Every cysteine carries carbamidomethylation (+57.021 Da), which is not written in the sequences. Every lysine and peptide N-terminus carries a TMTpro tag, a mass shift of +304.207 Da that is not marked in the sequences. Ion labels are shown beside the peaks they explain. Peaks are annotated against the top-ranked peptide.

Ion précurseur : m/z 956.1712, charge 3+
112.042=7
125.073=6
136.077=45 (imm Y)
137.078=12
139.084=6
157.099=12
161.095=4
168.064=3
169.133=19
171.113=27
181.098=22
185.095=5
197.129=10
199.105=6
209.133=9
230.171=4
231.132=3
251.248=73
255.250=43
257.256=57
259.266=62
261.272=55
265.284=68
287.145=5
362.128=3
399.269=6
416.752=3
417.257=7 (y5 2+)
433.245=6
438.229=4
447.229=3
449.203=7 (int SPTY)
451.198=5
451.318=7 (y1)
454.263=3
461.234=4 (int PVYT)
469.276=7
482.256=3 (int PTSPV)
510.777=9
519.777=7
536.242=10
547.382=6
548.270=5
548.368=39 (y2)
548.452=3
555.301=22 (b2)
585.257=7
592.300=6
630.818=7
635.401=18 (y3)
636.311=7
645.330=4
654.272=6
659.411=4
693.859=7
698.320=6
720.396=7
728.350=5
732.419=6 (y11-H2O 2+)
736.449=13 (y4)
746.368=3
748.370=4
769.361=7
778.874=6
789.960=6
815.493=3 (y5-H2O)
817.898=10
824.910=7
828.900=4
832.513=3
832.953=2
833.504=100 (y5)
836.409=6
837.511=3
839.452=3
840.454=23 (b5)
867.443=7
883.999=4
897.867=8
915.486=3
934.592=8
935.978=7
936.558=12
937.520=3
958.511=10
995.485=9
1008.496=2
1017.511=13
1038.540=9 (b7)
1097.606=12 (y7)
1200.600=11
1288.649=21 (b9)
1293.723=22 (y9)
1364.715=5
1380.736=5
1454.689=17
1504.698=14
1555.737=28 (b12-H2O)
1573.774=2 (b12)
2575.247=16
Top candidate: YSPTSPTYSPTSPVYTPTSPK
Assignment confidence: confident, 99%
PTMs: only the fixed ones | Share of listed intensity explained: 31% | Bond coverage: 11 of 20 | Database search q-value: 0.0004 | Precursor neutral mass: 2865.492 Da

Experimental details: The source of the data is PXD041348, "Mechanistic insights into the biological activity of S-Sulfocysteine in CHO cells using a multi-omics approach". Derived from Cricetulus griseus. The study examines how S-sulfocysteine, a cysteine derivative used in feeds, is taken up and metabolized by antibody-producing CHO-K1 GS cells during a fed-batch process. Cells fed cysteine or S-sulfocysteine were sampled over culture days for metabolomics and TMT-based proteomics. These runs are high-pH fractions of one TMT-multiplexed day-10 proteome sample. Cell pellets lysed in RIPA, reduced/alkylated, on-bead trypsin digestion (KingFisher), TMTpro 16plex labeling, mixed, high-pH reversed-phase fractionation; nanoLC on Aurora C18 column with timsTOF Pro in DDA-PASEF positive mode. Recorded for this sample: run type: fraction series; strain: CHO-K1 GS; material: cells; extract: tryptic peptides, high pH reversed-phase fraction; fraction: fraction 3. Proteins were proteolysed with trypsin. Instrument | timsTOF Pro.